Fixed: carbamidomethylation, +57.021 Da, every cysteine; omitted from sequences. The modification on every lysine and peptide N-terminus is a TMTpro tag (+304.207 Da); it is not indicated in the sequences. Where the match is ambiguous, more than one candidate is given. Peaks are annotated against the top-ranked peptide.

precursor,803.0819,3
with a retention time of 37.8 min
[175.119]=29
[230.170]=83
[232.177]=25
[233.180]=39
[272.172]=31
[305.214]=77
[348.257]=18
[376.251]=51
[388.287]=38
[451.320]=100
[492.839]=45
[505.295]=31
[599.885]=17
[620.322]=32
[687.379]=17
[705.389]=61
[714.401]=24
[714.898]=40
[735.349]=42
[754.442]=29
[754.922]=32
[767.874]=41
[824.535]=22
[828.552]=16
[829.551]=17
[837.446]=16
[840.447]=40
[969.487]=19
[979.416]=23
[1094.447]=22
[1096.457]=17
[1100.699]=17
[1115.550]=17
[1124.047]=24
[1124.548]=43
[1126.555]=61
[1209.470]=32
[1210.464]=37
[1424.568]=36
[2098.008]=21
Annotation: 451.320 -> y1 +K | 492.839 -> y3^2 +TK | 599.885 -> y5^2 +VD | 376.251 -> b1 +A | 505.295 -> b2 +E | 620.322 -> b3 +D | 735.349 -> b4 +D | 979.416 -> b6 +ED | 1094.447 -> b7 +D | 1209.470 -> b8 +D | 348.257 -> a1 | 305.214 -> intact tag | 1210.464 -> b8 M+1
Likeliest peptide: AEDDEDDDVDTKK
Probability: 99%
Molecular formula: C82[13C]21H166N18[15N]6O40 | Theoretical neutral mass: 2406.2220 Da | Precursor error: +0.8 ppm | Backbone bonds with an ion: 9 of 12 | Source protein: Prothymosin alpha (PTMA, P06454) | Position in protein: 92-104 | Species: Homo sapiens | Precursor neutral mass: 2406.224 Da

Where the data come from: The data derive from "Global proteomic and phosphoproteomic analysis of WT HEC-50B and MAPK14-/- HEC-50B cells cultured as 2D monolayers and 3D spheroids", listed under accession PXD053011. The sample analysed here came from Homo sapiens. Recorded for this sample: strain: HEC-50B; material: cells; time: 12 days culture; extract: phosphopeptides (Fe-NTA enrichment); mixed conditions: wild type and MAPK14 knockout, 2D monolayer and 3D spheroid; fraction: 1. Proteolytic enzyme: trypsin. Fragmentation: HCD; instrument: Orbitrap Exploris 480.